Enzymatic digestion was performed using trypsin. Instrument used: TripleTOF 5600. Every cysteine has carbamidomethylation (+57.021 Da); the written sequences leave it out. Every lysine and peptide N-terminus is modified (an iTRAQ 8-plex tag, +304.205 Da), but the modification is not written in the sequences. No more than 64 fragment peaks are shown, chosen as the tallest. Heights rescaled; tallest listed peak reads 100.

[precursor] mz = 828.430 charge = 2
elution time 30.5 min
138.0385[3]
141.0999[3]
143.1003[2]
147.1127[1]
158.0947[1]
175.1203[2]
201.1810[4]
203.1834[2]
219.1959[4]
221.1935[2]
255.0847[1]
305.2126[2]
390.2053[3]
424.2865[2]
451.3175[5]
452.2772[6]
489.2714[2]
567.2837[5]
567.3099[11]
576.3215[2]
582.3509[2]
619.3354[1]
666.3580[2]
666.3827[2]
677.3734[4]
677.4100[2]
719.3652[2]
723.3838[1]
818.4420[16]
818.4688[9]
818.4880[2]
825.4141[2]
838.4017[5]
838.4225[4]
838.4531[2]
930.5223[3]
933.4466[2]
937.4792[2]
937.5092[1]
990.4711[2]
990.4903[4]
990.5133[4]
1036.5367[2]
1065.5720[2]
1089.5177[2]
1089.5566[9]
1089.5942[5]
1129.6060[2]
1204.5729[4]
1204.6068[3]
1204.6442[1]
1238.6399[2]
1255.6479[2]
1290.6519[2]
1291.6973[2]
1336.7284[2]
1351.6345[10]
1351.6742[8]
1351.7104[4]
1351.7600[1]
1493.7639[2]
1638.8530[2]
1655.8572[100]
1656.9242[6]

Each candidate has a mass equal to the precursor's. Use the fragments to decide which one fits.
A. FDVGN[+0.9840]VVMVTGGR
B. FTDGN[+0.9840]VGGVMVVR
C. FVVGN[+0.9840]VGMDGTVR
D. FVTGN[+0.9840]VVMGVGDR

(A)

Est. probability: 0.99
Peaks accounted for: 158.0947 y1-17; 175.1203 y1; 305.2126 whole tag; 390.2053 y4; 424.2865 a1; 452.2772 b1; 489.2714 y5; 567.3099 b2; 666.3827 b3; 723.3838 b4; 818.4420 y8; 838.4225 b5; 937.4792 b6; 990.5133 y10; 1036.5367 b7; 1089.5566 y11; 1204.6068 y12; 1655.8572 precursor